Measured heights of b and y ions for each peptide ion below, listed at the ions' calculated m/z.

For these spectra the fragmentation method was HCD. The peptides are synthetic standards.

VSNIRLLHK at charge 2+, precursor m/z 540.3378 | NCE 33
796.504   100% (b7)
933.563   64% (b8)
147.113   59% (y1)
284.172   41% (y2)
490.804   35% (y8(2+))
980.600   29% (y8)
467.285   22% (b8(2+))
570.336   21% (b5)
683.420   21% (b6)
893.568   20% (y7)
187.108   12% (b2)
666.441   12% (y5)
779.525   9% (y6)
397.256   6% (y3)
301.151   5% (b3)
447.288   5% (y7(2+))
510.340   4% (y4)

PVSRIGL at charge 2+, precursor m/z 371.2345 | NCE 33
644.409   100% (y6)
545.341   98% (y5)
132.102   4% (y1)
197.128   4% (b2)
302.207   4% (y3)
220.634   3% (b4(2+))
458.309   3% (y4)
189.123   2% (y2)
440.262   2% (b4)
305.687   1% (b6(2+))
610.367   1% (b6)

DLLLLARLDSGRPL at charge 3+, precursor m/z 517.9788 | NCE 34
605.867   100% (y11(2+))
662.409   80% (y12(2+))
549.325   68% (y10(2+))
229.118   34% (b2)
492.783   23% (y9(2+))
342.202   12% (b3)
529.309   12% (y5)
229.155   6% (y2)
795.509   4% (b7)
644.336   3% (y6)
757.420   3% (y7)
455.286   2% (b4)
457.264   2% (y8(2+))

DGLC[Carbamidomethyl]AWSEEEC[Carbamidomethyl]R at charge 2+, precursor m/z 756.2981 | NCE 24
809.309   100% (y6)
995.389   86% (y7)
1066.426   58% (y8)
1226.457   33% (y9)
613.732   32% (y9(2+))
517.208   25% (b5)
722.277   23% (y5)
286.140   22% (b3)
703.287   18% (b6)
446.170   17% (b4)
593.235   14% (y4)
175.119   10% (y1)
335.150   10% (y2)
464.192   10% (y3)
670.274   7% (y10(2+))
790.319   5% (b7)
1048.404   4% (b9)
173.056   2% (b2)
498.198   2% (y7(2+))
919.361   1% (b8)

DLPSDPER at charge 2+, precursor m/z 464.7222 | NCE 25
350.667   100% (y6(2+))
700.326   30% (y6)
401.214   8% (y3)
603.273   7% (y5)
229.118   6% (b2)
516.241   3% (y4)
175.119   1% (y1)

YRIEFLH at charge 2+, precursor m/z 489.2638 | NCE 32
156.077   100% (y1)
822.451   41% (b6)
709.367   37% (b5)
562.298   24% (b4)
269.161   6% (y2)
320.172   4% (b2)
416.229   4% (y3)
545.272   3% (y4)
658.356   3% (y5)
433.256   1% (b3)